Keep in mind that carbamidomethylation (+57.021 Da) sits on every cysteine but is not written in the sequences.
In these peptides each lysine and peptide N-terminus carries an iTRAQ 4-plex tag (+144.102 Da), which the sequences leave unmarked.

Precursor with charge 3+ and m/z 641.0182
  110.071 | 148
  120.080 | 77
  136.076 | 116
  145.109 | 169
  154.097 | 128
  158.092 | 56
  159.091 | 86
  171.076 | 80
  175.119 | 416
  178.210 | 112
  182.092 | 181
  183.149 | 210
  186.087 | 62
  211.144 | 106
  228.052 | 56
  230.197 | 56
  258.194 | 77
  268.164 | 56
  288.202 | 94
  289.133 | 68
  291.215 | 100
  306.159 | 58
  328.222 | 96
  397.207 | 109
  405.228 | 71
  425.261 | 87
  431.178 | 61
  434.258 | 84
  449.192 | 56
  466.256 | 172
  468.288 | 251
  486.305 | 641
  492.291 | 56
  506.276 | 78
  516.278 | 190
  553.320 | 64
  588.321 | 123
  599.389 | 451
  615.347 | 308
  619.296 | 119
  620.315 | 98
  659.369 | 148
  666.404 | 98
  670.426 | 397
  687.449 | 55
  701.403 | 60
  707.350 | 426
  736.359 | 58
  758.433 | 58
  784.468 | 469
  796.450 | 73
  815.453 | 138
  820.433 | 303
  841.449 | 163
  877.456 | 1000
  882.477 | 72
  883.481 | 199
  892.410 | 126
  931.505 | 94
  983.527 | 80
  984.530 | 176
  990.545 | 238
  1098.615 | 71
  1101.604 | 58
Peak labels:
y1 +R	175.119
y2 +M	306.159
y3 +V	405.228
y4 +T	506.276
y5 +N	620.315
y6 +S	707.350
y7 +L	820.433
y8 +G	877.456
y9 +L	990.545
b1 +I	258.194
b3 +LD	486.305
b4 +I	599.389
b5 +A	670.426
b6 +N	784.468
b7 +M(+15.99)	931.505
b9 +LG	1101.604
y1-NH3	158.092
y2-NH3	289.133
a1	230.197
int AN	186.087
whole tag	145.109
Proposed peptide: ILDIANM(+15.99)LGLSNTVMR (very strong)
Chemical formula: C79[13C]3H145N22[15N]O25S2; Mass error: +1.7 ppm; Bonds covered: 14 of 15; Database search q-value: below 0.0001; Precursor neutral mass: 1920.033 Da

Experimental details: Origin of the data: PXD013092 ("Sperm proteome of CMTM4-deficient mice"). The origin of the sample is Mus musculus. Digestion was done with trypsin. The instrument used was Q Exactive.